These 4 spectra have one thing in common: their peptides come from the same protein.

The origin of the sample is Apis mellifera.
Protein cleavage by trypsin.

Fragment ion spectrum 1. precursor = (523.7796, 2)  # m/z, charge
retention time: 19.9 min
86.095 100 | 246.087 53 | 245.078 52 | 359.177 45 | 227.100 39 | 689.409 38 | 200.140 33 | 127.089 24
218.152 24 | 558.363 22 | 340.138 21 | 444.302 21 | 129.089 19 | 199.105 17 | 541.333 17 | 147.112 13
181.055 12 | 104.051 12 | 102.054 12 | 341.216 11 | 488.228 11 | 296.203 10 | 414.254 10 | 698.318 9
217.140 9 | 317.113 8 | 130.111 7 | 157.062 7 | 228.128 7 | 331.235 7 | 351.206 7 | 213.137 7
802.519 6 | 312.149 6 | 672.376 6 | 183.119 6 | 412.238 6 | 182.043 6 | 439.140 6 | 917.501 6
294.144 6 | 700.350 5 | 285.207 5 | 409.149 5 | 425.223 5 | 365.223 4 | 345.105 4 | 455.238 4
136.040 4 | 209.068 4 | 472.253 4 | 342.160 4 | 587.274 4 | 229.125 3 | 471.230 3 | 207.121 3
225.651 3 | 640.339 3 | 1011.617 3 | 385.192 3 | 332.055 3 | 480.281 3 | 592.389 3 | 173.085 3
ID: EDIMNLIAK
P(correct): 0.99
Peak identities: Imm-L/I (86.095); a1+ (102.054); Imm-M (104.051); y1+ (147.112); y2-H2O+ (200.140); y2+ (218.152); b2+ (245.078); y3+ (331.235); internal NLI (341.216); internal IMN (359.177); internal IMNL (472.253); y5-NH3+ (541.333); y5+ (558.363); y6-NH3+ (672.376); y6+ (689.409); b6-H2O+ (698.318); y8+ (917.501)

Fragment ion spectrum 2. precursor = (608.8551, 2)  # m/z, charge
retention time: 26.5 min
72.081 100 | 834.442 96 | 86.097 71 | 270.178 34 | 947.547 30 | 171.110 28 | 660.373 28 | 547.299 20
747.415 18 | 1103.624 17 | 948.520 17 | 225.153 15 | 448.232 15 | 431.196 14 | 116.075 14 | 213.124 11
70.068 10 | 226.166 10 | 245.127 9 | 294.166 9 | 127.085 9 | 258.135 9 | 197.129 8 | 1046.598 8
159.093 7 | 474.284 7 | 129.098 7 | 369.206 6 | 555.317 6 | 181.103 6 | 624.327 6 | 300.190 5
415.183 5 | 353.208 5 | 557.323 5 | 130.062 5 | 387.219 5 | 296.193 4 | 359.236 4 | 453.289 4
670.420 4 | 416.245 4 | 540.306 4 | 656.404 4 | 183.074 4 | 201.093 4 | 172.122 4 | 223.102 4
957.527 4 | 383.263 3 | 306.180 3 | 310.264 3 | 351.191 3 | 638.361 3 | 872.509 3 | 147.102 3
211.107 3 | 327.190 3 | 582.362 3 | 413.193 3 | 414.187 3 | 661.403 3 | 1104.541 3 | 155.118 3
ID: LGVLSSLVWSR
P(correct): 0.99
Peak identities: Imm-V (72.081); Imm-L/I (86.097); Imm-W (159.093); b2+ (171.110); y2-NH3+ (245.127); b3+ (270.178); internal VLS (300.190); b4+ (383.263); internal VLSS (387.219); y3-NH3+ (431.196); y3+ (448.232); y8++ (474.284); y4+ (547.299); b6+ (557.323); y5+ (660.373); b7+ (670.420); y6+ (747.415); y7+ (834.442); y8+ (947.547); y9+ (1046.598); y10+ (1103.624)

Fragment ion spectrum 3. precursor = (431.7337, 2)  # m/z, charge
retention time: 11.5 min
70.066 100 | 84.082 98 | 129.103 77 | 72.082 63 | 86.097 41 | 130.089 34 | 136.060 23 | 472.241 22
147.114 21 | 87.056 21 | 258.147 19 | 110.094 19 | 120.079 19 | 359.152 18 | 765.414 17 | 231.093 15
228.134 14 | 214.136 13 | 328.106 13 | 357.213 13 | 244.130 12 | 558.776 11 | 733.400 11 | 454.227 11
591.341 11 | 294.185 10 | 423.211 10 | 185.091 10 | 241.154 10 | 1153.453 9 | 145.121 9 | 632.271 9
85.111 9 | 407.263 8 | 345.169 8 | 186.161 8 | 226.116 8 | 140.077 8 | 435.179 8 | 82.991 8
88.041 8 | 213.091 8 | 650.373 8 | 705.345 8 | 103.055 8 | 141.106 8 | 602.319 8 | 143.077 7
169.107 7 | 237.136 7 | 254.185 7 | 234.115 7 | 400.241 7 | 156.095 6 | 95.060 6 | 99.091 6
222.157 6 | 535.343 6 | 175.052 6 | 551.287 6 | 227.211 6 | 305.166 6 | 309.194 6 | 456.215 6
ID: PDDKLFK
P(correct): 0.99
Peak identities: Imm-P (70.066); Imm-K-NH3 (84.082); Imm-L/I (86.097); Imm-D (88.041); Imm-F (120.079); y1-H2O+ (129.103); y1-NH3+ (130.089); y1+ (147.114); a2+ (185.091); b2+ (213.091); y2+ (294.185); b3+ (328.106); internal DKL (357.213); internal DDK (359.152); y3+ (407.263); prec-NH3++ (423.211); b4+ (456.215); internal DDKL (472.241); y4+ (535.343); b5-H2O+ (551.287); y5+ (650.373); y6+ (765.414)

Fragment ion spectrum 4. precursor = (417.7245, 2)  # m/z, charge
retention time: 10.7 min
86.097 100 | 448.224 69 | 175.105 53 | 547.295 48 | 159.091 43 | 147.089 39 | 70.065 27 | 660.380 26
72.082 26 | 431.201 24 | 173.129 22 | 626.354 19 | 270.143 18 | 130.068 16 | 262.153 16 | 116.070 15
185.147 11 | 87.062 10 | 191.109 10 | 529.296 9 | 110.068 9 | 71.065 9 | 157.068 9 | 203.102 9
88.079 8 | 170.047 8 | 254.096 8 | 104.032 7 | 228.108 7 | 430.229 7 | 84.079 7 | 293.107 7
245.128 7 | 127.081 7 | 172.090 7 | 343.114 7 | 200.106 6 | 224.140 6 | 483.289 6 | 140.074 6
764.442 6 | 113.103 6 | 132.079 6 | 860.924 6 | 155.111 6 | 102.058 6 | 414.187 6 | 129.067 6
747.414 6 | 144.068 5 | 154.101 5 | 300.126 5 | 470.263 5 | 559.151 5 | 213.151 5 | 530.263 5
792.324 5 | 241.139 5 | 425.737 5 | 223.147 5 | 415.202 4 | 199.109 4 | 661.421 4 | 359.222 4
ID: SSLVWSR
P(correct): 0.99
Peak identities: Imm-V (72.082); Imm-L/I (86.097); Imm-W (159.091); y2-NH3+ (245.128); y2+ (262.153); b3-H2O+ (270.143); y3-NH3+ (431.201); y3+ (448.224); y4-H2O+ (529.296); y4-NH3+ (530.263); y4+ (547.295); y5+ (660.380); y6+ (747.414)

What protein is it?
Citrate synthase (410059, A0A7M7R5Z7).

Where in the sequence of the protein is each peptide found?
EDIMNLIAK (200-208), PDDKLFK (368-374), LGVLSSLVWSR (429-439), SSLVWSR (433-439).

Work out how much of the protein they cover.
27 out of 462 residues (6%).